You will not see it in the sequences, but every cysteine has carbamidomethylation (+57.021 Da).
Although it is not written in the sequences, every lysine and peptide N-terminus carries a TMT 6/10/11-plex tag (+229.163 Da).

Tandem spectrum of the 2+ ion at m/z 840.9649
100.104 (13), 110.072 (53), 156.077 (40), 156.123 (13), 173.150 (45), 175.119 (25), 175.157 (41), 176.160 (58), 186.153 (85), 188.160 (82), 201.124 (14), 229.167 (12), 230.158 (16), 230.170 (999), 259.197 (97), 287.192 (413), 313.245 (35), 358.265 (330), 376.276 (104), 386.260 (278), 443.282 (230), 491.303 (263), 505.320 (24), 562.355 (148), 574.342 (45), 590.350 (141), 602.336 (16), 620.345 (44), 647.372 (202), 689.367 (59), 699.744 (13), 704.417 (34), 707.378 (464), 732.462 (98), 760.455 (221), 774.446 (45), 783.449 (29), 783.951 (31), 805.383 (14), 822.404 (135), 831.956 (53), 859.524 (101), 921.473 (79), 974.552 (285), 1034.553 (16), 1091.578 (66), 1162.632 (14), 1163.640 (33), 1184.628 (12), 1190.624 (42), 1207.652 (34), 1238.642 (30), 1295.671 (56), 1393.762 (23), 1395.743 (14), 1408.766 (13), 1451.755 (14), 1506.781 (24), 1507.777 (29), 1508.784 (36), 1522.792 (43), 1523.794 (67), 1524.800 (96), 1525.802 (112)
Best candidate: GVGFGLVDSEKD
Chance of being right: 99%
PTMs: only the fixed ones; Elemental formula: C69[13C]8H123N15[15N]2O24; Theoretical neutral mass: 1679.9136 Da; Error: +1.0 ppm; Source protein: Calsequestrin-1 (Casq1, O09165); Taxon: Mus musculus; Peptide ends: one end was not made by the enzyme; Residues whose order the peaks leave open: none
Fragment matches: 230.170 (tag ion); 259.197 (a1); 287.192 (b1); 358.265 (a2); 386.260 (b2); 443.282 (b3); 491.303 (y2); 562.355 (a4); 574.342 (int. SEK); 590.350 (b4); 602.336 (y3-H2O); 620.345 (y3); 647.372 (b5); 689.367 (y4-H2O); 707.378 (y4); 732.462 (a6); 760.455 (b6); 774.446 (b11 2+); 805.383 (y5-NH3); 822.404 (y5); 831.956 (parent-H2O 2+); 859.524 (b7); 921.473 (y6); 974.552 (b8); 1034.553 (y7); 1091.578 (y8); 1162.632 (a10); 1190.624 (b10); 1238.642 (y9); 1295.671 (y10)

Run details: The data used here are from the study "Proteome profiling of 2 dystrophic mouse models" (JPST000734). The sample originates from Mus musculus. Experimental condition: strain: C57BL/6 background; material: tibialis anterior muscle; health: mixed: healthy and Duchenne muscular dystrophy models; time: 16 weeks of age; multiplexed genotypes: wild type, mdx, mdx52 (3 mice each); fraction: IEF fraction 29. The protease here was trypsin. Run on Q Exactive, fragmented with HCD.